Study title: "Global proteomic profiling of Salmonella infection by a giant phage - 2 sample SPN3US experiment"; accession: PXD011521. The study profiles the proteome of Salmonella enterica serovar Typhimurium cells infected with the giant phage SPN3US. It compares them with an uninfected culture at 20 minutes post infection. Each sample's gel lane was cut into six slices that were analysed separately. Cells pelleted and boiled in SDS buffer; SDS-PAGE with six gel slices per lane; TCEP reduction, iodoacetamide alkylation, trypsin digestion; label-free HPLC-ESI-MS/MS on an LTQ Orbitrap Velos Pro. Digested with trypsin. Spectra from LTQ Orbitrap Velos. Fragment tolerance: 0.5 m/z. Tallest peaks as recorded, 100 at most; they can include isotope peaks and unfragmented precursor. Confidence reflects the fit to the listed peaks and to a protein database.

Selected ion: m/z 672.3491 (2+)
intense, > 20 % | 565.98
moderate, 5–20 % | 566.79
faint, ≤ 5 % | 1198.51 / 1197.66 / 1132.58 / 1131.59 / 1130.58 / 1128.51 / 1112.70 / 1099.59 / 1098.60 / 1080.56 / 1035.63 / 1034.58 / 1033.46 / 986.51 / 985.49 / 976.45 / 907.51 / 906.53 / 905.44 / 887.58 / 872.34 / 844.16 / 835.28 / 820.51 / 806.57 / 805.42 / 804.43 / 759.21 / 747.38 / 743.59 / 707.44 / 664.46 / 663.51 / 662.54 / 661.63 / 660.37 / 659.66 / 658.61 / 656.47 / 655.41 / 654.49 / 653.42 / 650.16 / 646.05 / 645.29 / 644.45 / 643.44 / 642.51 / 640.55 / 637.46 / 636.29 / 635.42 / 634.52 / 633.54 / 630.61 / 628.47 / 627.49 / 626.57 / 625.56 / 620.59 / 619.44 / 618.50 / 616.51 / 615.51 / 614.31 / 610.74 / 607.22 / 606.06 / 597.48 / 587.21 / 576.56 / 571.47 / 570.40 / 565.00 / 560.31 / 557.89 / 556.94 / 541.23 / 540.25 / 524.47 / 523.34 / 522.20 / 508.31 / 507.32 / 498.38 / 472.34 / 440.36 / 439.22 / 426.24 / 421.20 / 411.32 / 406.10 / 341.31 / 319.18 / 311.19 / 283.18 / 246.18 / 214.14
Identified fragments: [(804.43, "y7+"), (905.44, "y8+ +T"), (1130.58, "y11+ +PGA"), (565.98, "y11++"), (615.51, "y12++ +V"), (439.22, "b6+"), (540.25, "b7+ +T"), (556.94, "y11-H2O++"), (663.51, "precursor-H2O++"), (440.36, "b6+ isotope"), (541.23, "b7+ isotope"), (805.42, "y7+ isotope"), (906.53, "y8+ isotope"), (1131.59, "y11+ isotope")]
ID: GGVPGATGC(cam)DLIVK
Posterior probability: 99%
Monoisotopic mass: 1342.6915 Da
Bonds covered: 4 of 13
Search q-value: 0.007
Stretches of unproven order: P4-A6, G8-K14